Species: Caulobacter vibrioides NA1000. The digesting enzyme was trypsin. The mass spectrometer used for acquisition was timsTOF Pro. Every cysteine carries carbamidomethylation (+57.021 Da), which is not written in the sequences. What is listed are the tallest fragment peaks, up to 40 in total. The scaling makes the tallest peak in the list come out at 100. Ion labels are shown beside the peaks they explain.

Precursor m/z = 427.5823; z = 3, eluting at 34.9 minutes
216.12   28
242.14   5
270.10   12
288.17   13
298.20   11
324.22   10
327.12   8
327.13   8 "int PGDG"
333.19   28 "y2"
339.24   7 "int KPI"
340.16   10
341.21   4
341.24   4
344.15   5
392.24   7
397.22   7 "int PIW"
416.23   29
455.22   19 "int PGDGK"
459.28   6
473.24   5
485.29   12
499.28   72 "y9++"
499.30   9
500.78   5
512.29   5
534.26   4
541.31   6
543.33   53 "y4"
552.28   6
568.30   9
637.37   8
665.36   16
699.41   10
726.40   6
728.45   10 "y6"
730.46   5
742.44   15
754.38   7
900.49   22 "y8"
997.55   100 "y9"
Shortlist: {"LGLPGDGKPIWK": "probable, 90%"}
Modified residues: none
Precursor mass error: -3.0 ppm
Bonds covered: 5 of 11
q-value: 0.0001
Organism: Caulobacter vibrioides
Measured neutral mass: 1279.725 Da
Order taken from the database: L1-L3, G5-D6, G7-K8, P9-I10, W11-K12